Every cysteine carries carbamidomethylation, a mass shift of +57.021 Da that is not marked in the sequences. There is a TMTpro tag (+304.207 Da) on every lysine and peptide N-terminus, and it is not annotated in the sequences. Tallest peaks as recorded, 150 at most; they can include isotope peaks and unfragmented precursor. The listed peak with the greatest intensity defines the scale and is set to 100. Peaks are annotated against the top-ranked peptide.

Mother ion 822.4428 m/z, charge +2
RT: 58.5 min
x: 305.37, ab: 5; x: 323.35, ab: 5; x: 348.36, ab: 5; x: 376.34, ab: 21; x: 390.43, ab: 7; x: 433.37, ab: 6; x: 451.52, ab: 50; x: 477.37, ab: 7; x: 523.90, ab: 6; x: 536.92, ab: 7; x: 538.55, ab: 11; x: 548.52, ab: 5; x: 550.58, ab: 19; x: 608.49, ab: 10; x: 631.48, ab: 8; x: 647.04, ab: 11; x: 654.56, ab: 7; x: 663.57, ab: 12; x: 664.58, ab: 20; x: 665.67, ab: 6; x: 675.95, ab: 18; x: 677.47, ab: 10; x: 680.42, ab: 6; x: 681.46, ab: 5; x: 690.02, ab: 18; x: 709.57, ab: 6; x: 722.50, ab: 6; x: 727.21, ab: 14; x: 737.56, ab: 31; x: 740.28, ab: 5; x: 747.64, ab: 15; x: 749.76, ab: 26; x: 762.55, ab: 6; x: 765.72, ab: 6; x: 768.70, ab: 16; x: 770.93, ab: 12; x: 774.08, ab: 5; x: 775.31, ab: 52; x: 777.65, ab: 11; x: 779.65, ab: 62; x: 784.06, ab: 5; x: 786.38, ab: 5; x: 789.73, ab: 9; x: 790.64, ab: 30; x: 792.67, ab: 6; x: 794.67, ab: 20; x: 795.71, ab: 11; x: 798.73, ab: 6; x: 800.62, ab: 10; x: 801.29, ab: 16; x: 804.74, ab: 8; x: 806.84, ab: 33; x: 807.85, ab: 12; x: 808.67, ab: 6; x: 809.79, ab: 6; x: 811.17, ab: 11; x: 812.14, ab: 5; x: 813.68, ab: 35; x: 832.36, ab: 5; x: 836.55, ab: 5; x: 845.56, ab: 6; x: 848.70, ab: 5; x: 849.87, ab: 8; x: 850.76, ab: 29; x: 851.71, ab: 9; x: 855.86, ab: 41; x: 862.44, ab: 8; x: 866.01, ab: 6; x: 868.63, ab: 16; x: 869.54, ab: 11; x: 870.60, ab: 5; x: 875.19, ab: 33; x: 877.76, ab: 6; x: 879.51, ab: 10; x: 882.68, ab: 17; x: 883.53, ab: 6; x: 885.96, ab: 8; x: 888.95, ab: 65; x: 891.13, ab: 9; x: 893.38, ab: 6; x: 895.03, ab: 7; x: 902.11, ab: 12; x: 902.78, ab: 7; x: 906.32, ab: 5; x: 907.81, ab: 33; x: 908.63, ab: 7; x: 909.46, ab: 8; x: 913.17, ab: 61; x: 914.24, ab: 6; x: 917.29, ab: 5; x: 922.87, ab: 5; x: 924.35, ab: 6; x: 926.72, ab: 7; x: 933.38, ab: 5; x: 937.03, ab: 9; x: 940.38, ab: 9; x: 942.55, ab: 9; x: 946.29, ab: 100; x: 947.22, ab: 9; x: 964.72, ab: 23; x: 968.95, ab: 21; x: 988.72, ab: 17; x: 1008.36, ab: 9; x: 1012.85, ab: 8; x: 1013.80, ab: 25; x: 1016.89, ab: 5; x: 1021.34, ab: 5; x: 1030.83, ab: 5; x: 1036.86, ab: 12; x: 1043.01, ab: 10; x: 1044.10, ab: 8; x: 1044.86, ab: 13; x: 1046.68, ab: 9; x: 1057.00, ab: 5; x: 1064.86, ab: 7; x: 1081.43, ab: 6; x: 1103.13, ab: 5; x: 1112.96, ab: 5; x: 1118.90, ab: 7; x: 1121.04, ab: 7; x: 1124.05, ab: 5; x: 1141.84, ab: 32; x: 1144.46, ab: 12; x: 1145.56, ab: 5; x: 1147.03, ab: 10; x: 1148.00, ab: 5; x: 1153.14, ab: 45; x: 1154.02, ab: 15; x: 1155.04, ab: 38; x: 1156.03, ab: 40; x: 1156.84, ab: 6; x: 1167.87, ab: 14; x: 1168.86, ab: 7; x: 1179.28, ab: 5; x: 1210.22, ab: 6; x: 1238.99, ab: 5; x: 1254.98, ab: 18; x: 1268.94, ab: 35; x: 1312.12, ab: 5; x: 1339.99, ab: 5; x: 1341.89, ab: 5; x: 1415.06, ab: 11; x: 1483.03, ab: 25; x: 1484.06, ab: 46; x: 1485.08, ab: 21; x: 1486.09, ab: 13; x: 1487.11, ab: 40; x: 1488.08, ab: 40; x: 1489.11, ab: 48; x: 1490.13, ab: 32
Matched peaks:
- 390.43: y_3
- 631.48: y_5
- 794.67: y_6
- 907.81: y_7
- 1036.86: y_8
- 1167.87: y_9
- 1268.94: y_10
- 376.34: b_1
- 608.49: b_3
- 737.56: b_4
- 850.76: b_5
- 1013.80: b_6
- 1141.84: b_7
- 1254.98: b_8
- 1341.89: b_9
- 777.65: y_6-NH3
- 709.57: a_4
- 813.68: p-H2O^2+
- 795.71: y_6 iso1
- 851.71: b_5 iso1
- 908.63: y_7 iso1
- 1168.86: y_9 iso1
Match: ATMELYQISQR
Confidence: 90%
PTMs: only the fixed ones
Elemental formula: C65[13C]7H119N17[15N]2O22S
Calculated monoisotopic mass: 1642.8673 Da
Protein match: Interferon-stimulated gene 20 kDa protein (ISG20, Q96AZ6)
Position in protein: 157-167
Organism: Homo sapiens

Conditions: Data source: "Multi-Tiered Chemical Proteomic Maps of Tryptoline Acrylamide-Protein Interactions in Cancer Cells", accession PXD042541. Source organism: Homo sapiens. Sample conditions: strain: Ramos; material: cells. Digested with trypsin. Spectra were acquired by CID fragmentation. Fragments were measured at unit resolution, so match them within 0.5 m/z.